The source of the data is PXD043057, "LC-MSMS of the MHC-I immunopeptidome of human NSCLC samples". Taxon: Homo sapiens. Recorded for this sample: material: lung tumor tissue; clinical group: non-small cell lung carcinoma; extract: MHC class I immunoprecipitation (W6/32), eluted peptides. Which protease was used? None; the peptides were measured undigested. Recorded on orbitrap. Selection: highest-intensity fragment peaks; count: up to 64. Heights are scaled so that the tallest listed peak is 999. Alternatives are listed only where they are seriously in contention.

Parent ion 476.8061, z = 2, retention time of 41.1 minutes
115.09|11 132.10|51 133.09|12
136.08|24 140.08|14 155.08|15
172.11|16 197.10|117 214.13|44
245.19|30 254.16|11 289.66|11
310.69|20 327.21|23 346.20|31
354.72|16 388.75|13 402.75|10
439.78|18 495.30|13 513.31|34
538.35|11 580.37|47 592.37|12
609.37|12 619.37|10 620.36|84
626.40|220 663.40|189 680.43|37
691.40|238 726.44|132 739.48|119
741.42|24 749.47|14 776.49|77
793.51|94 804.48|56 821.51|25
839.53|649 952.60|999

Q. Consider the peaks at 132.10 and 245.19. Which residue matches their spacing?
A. Difference 113.09, in line with leucine or isoleucine (L/I) (residue mass 113.08).

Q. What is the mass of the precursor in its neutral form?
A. By the relation M = (m/z − 1.00728) × 2, M is 951.598 Da.

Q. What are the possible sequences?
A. GRIPRGALL
Reliability: 0.99

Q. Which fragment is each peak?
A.
  132.10 y1
  197.10 b2-NH3
  214.13 b2
  245.19 y2
  310.69 b6-NH3^2
  327.21 b3
  346.20 b7-NH3^2
  354.72 b7^2
  402.75 b8-NH3^2
  439.78 y8-NH3^2
  495.30 PRGAL internal
  580.37 b5
  609.37 y6-NH3
  620.36 b6-NH3
  626.40 y6
  691.40 b7-NH3
  739.48 y7
  793.51 a8
  804.48 b8-NH3
  821.51 b8
  952.60 precursor

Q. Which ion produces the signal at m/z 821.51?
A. Peak at m/z 821.51, assigned b8: the first 8 residues (GRIPRGAL), charge 1+.